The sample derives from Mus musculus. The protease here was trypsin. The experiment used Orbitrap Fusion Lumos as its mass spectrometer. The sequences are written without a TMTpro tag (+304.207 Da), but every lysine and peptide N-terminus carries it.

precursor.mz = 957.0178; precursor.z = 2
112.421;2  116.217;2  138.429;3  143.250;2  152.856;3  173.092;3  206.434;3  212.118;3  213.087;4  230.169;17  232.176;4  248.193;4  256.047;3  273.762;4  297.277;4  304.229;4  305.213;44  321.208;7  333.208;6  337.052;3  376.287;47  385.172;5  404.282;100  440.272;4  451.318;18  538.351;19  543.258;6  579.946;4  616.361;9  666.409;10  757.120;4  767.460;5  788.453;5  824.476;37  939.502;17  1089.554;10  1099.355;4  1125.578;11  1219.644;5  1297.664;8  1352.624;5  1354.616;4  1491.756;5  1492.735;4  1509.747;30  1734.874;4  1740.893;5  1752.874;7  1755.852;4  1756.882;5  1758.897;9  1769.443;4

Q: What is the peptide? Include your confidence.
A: VPDTAWDGTQSK
Posterior probability: 99%

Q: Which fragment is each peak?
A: {"451.318": "y1", "538.351": "y2", "666.409": "y3", "767.460": "y4", "824.476": "y5", "939.502": "y6", "1125.578": "y7", "1297.664": "y9", "1509.747": "y11", "404.282": "b1", "616.361": "b3", "788.453": "b5", "1089.554": "b7", "1492.735": "y11-NH3", "376.287": "a1", "173.092": "internal TA", "213.087": "internal PD", "385.172": "internal PDTA", "305.213": "cleaved tag"}

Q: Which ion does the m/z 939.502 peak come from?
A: The signal at m/z 939.502 corresponds to y6, namely the last 6 residues (DGTQSK), charge 1+.

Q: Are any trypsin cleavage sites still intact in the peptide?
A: No missed sites.

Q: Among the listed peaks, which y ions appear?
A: y1, y2, y3, y4, y5, y6, y7, y9 and y11.